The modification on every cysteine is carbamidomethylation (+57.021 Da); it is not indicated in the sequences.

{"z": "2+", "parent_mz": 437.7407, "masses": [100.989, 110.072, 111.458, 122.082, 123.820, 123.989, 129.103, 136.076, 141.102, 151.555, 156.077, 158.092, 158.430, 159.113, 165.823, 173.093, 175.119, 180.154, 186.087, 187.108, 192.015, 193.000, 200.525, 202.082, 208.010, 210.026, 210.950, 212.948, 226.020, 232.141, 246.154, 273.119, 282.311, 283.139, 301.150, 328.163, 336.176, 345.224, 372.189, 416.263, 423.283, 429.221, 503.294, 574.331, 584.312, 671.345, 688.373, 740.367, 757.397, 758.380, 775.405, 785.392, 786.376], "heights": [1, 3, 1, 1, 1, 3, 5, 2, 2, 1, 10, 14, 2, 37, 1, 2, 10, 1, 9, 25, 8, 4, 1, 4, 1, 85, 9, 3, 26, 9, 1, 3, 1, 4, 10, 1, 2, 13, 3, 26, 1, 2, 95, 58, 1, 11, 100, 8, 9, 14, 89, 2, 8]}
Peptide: VSNASALGR
Conf.: 99%
Formula: C35H63N13O13; Monoisotopic mass: 873.4668 Da; Precursor mass error: +0.0 ppm; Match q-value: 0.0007; Protein: Succinate dehydrogenase hydrophobic membrane anchor subunit (sdhD, Q8X9A9); Position in protein: 2-10; Precursor neutral mass: 873.467 Da; Residues whose order the peaks leave open: none
Ion assignments: y1-17 at 158.09, a2 at 159.11, y1 at 175.12, internal NA at 186.09, b2 at 187.11, internal SN at 202.08, y2 at 232.14, internal SNA at 273.12, b3-18 at 283.14, b3 at 301.15, y7-17^2+ at 336.18, y3 at 345.22, b4 at 372.19, y4 at 416.26, y5 at 503.29, y6 at 574.33, y7-17 at 671.35, y7 at 688.37, y8-18 at 757.40, y8-17 at 758.38, y8 at 775.41

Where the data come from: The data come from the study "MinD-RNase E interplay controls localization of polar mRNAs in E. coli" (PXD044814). Biological source: Escherichia coli. The sample: strain: chi1488 (minicell-producing); material: minicells (cell poles); extract: anti-GFP pull-down of MS2-GFP-bound RNA, on-bead tryptic digest. The proteins underwent trypsin digestion. For these measurements the instrument was Q Exactive Plus. Multiply charged fragments may be listed at their singly charged m/z, since the data were charge-deconvoluted.